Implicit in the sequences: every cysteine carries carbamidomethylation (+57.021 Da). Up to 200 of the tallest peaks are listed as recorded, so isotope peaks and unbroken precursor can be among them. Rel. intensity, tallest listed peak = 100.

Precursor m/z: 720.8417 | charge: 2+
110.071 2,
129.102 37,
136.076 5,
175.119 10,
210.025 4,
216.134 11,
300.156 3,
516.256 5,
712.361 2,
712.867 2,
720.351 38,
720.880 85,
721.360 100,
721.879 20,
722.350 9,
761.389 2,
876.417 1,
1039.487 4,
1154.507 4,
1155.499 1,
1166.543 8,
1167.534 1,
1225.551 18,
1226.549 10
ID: SKADYDTWLGER
Confidence: firm, 99%
Modified residues: none; Elemental formula: C63H93N17O22; Error: +0.5 ppm; Explained intensity: 18%; Protein match: Cytochrome c oxidase subunit 2 (PP_0103, Q88RM6); Residues: 243-254; Precursor neutral mass: 1439.669 Da; Stretches of unproven order: S1-K2, T7-E11
Peak labels:
175.119: y1
761.389: y6
876.417: y7
1039.487: y8
1154.507: y9
1225.551: y10
216.134: b2
300.156: int(LGE)
136.076: Imm-Y
1226.549: y10 iso1

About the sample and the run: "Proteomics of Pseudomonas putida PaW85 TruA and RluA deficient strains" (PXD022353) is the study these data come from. Sample origin: Pseudomonas putida KT2440. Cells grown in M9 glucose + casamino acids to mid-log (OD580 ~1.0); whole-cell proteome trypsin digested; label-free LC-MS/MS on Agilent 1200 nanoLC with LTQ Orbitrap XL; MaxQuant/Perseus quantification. The sample: strain: PaW85 (KT2440 isogenic); material: whole cells; genotype: wild type; medium: M9 glucose + casamino acids; time: mid-log phase. Cleaved with trypsin. The experiment used LTQ Orbitrap XL as its mass spectrometer.